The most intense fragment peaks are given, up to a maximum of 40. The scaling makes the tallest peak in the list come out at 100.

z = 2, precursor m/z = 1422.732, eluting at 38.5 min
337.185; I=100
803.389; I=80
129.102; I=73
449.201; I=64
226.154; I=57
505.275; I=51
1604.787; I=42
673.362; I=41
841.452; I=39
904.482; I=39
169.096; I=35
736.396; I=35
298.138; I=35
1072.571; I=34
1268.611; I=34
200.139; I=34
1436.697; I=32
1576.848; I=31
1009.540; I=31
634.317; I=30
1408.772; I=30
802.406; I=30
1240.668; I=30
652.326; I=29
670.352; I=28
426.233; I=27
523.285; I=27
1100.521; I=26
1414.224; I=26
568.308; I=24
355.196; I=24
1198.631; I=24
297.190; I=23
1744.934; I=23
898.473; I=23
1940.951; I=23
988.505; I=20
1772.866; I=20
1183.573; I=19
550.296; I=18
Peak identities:
y4+ 449.201
y7+ 803.389
y10+ 1100.521
y12+ 1268.611
y14+ 1436.697
y16+ 1604.787
y18+ 1772.866
y20+ 1940.951
b6+ 568.308
b8+ 736.396
b10+ 904.482
b12+ 1072.571
b14+ 1240.668
b18+ 1576.848
b20+ 1744.934
b26++ 1198.631
b6-H2O+ 550.296
precursor-NH3++ 1414.224
internal PA 169.096
internal AK 200.139
internal KP 226.154
internal AKP 297.190
internal APE 298.138
internal PAPA 337.185
internal PKE 355.196
internal EAPK 426.233
internal PAPAPA 505.275
internal PEAPK 523.285
internal PEAPKE 652.326
internal PKEPAF 670.352
Candidate sequences: {"EAAKPAPAPAPAPAPAPAPAPEAPKEPAFD": 0.90}
Modified residues: none | Elemental formula: C131H198N32O39 | Intensity explained: 76% | Species: Homo sapiens | Residues the ladder does not order: E1-A6, P7-A8, P9-A10, P11-A12, P13-A14, P15-A16, P17-A18, P19-A20, P21-A23, P24-E26, P27-D30

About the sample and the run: Sample source (organism): Homo sapiens. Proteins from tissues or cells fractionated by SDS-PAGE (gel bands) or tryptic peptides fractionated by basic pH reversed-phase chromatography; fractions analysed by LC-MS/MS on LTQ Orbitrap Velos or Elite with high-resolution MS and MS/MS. Conditions of this sample: clinical group: histologically normal; time: fetal; material: heart; extract: basic reversed-phase peptide fractionation; method: basic reversed-phase fractionation, LTQ Orbitrap Elite; fraction: 29. The spectra were recorded with HCD fragmentation.